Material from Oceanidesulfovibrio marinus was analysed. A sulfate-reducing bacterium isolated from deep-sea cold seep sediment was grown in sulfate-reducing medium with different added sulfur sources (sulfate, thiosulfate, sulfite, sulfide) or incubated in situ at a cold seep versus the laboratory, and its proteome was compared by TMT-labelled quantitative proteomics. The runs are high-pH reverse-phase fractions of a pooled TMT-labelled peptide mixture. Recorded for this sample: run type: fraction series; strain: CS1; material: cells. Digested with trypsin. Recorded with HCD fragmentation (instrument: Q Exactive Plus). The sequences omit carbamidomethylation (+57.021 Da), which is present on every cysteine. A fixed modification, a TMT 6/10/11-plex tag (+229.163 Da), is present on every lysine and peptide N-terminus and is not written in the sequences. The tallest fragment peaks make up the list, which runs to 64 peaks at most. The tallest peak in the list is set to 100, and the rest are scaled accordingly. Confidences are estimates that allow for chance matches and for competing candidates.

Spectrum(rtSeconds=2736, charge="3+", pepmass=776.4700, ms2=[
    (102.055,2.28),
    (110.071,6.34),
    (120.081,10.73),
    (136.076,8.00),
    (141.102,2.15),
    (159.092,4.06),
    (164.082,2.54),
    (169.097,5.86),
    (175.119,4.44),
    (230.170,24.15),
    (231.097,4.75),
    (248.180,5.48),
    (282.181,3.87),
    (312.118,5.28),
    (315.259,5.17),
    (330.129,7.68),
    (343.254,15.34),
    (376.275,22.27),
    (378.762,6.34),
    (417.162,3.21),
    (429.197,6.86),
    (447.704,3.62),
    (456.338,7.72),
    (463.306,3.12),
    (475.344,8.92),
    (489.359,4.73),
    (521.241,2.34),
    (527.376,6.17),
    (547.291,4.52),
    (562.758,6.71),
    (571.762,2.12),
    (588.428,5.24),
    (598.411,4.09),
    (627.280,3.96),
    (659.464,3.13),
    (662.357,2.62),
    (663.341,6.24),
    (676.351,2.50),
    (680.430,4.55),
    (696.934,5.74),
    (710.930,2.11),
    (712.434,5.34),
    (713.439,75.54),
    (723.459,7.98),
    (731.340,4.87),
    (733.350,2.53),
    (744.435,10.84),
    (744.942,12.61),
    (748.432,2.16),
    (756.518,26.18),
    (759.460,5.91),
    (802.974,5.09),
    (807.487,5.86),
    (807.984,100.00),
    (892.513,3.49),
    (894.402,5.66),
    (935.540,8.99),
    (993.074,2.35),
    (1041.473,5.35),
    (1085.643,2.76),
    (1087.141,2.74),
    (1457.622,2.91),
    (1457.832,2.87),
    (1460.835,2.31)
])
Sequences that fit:
- ILAADPPQKPDFLSK (0.99)
Mods: only the fixed ones; Monoisotopic mass: 2326.3869 Da; Precursor error: +0.5 ppm; Backbone bonds with an ion: 11 of 14; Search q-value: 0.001; Source protein: Serine/threonine protein kinase (E8L03_11370, A0ABX6NGU4); Residues: 234-248; Organism: Oceanidesulfovibrio marinus; Order not fixed by the main ion series: Q8-K9, P10-D11, F12-L13
Assignments:
120.08,F immonium
230.17,tag ion
315.26,a1+
343.25,b1+
376.28,y1+
456.34,b2+
463.31,y2+
527.38,b3+
598.41,b4+
680.43,internal PPQK
696.93,b9++
710.93,y8++
713.44,b5+
723.46,y4+
759.46,y9++
802.97,b11++
807.98,y10++
892.51,internal PPQKPD
935.54,y6+
993.07,y14++